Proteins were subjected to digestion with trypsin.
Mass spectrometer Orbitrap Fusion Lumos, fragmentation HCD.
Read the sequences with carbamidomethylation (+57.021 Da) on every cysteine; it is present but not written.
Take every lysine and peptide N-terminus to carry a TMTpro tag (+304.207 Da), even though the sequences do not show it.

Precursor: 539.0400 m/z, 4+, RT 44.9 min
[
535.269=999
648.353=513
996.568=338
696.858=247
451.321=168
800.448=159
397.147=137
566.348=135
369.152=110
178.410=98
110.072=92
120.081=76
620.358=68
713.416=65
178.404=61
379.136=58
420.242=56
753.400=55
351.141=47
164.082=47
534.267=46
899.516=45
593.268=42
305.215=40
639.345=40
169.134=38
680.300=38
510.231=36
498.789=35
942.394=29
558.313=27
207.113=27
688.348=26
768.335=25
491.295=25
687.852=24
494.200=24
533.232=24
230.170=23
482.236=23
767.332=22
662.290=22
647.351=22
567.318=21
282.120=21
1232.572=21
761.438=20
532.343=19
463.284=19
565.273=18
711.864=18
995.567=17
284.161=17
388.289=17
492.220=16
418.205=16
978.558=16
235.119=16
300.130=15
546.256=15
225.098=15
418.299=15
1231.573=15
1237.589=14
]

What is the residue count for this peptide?
It contains 14 residues.

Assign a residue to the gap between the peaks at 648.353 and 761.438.
The step is 113.085; leucine or isoleucine (L/I) has residue mass 113.084 and matches it.

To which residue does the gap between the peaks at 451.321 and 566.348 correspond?
The gap is 115.027, which matches aspartate (D), residue mass 115.027.

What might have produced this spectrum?
* DDILN[Deamidated]GSHPVSFDK: 0.98

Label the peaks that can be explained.
mz,ion
451.321,y1
566.348,y2
713.416,y3
800.448,y4
899.516,y5
996.568,y6
498.789,y6^2
567.318,y7^2
639.345,y9^2
696.858,y10^2
753.400,y11^2
420.242,b1
535.269,b2
648.353,b3
761.438,b4
978.558,y6-H2O
558.313,y7-H2O^2
687.852,y10-H2O^2
688.348,y10-NH3^2
711.864,b11-H2O^2
620.358,a3
225.098,SH internal
235.119,HP internal
282.120,GSH internal
284.161,PVS internal
397.147,N[Deamidated]GSH internal
546.256,PVSFD internal
110.072,Imm-H
120.081,Imm-F
305.215,tag ion

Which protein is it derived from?
Talin-1 (TLN1, Q9Y490), residues 221 to 234.

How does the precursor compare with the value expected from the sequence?
Taking 539.0397 as the calculated m/z, the error equals +0.5 ppm.

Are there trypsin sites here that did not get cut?
None present.